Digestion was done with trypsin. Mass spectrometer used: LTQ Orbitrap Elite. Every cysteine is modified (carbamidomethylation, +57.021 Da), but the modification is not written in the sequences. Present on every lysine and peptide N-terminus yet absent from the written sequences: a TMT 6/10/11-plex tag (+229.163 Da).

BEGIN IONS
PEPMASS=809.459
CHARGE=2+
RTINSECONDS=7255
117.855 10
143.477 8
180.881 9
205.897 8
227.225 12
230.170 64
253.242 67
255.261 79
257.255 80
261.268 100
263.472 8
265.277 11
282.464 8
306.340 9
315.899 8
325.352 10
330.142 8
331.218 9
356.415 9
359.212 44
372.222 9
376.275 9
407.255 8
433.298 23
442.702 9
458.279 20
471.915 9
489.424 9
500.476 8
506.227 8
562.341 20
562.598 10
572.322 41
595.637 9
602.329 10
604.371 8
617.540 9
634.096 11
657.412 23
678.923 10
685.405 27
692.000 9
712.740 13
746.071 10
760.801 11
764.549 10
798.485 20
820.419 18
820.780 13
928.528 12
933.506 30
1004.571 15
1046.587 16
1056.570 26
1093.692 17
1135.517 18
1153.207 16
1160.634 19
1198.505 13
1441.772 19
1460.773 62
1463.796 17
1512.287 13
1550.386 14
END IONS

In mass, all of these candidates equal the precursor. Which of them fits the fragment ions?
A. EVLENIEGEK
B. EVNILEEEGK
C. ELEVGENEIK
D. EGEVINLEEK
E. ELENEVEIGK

Candidate B. In terms of matched b and y ions, the counts are 6 for A, 13 for B, 2 for C, 2 for D and 3 for E.

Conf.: very strong, 99%
Identified fragments: {"376.275": "y1 +K", "433.298": "y2 +G", "562.341": "y3 +E", "820.419": "y5 +EE", "933.506": "y6 +L", "1046.587": "y7 +I", "1160.634": "y8 +N", "359.212": "b1 +E", "458.279": "b2 +V", "572.322": "b3 +N", "685.405": "b4 +I", "798.485": "b5 +L", "1056.570": "b7 +EE", "331.218": "a1", "657.412": "a4", "230.170": "tag ion"}